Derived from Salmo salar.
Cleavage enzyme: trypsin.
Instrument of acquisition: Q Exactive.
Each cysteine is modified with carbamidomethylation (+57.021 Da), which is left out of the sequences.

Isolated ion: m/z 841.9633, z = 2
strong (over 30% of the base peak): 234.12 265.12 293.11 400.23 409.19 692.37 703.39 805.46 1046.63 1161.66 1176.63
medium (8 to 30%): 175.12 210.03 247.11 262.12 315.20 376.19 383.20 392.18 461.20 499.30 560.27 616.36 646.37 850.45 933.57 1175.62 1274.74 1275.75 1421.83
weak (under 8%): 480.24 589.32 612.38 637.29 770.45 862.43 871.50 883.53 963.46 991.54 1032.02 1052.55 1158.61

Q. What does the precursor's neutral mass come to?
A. 1681.912 Da, where the mass equals 2 times (m/z − 1.00728).

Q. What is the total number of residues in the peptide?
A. Residue count: 14.

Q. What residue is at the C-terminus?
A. Arginine (R).

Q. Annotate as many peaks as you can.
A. 175.12 (y1) | 234.12 (a2) | 262.12 (b2) | 376.19 (internal FLD) | 409.19 (b3) | 637.29 (b5) | 692.37 (y6) | 805.46 (y7) | 1046.63 (y9) | 1161.66 (y10) | 1274.74 (y11) | 1275.75 (y11 M+1) | 1421.83 (y12)

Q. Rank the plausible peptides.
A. {"NFFLDLKLPYSAVR": "almost certain"}
Probably co-isolated: EYVLPSFEVSLTPAK (2+, m/z 840.45): 293.11 (b2) | 315.20 (y3) | 392.18 (b3) | 616.36 (y6) | 991.54 (y9)